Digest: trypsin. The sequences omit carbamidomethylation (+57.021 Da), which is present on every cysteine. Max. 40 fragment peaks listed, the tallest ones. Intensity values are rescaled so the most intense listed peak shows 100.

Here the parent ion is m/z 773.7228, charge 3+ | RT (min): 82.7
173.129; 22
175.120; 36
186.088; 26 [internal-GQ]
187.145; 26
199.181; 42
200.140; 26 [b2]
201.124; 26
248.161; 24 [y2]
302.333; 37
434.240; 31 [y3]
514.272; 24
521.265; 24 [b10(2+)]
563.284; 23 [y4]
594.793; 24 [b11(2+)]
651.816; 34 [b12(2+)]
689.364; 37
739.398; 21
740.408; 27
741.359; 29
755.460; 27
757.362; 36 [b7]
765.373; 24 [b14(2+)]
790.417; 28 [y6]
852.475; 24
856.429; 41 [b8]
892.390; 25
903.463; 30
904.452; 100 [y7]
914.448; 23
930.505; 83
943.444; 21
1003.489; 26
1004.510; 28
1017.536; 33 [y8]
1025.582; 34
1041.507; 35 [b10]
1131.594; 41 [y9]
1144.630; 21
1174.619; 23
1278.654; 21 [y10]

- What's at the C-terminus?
  It is lysine (K).

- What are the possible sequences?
  AKEGHYAVGQFNINNLEWTK
Match confidence: near certain, 99%

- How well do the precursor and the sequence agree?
  The error is +0.9 ppm relative to the theoretical m/z of 773.7221.

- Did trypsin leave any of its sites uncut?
  Yes, 1: after K2.